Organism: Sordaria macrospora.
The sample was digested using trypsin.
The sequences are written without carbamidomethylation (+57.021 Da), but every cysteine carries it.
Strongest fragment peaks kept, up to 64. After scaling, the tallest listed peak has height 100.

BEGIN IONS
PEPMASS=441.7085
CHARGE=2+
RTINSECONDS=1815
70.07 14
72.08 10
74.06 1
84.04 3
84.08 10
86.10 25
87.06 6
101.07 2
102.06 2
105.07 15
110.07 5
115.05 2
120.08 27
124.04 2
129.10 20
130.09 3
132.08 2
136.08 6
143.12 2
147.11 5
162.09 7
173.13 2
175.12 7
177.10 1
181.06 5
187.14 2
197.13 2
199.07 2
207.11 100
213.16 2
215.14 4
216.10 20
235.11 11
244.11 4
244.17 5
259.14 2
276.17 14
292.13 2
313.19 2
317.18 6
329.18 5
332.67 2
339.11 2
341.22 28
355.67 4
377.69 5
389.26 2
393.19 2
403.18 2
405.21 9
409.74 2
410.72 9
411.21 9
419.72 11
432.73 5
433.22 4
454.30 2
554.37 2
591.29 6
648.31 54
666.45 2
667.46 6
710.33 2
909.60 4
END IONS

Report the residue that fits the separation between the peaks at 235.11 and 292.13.
Subtraction gives 57.02, which matches the residue mass of glycine (G) (57.02).

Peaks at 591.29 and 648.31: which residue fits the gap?
The peaks are 57.02 apart, matching glycine (G) with residue mass 57.02.

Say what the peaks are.
175.12 y1, 276.17 y2, 405.21 y3, 591.29 y4, 648.31 y5, 235.11 b2, 292.13 b3, 259.14 y2-NH3, 207.11 a2, 244.11 int(GW), 74.06 T immonium, 84.04 E-H2O immonium, 102.06 E immonium, 120.08 F immonium

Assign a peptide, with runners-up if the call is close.
SFGWETR
Confidence: very strong
Other possibilities: none close
Probable second peptide in the scan: SQLVLPPK (2+, m/z 441.28): 147.11 y1, 216.10 b2, 244.17 y2, 329.18 b3, 341.22 y3, 454.30 y4, 666.45 y6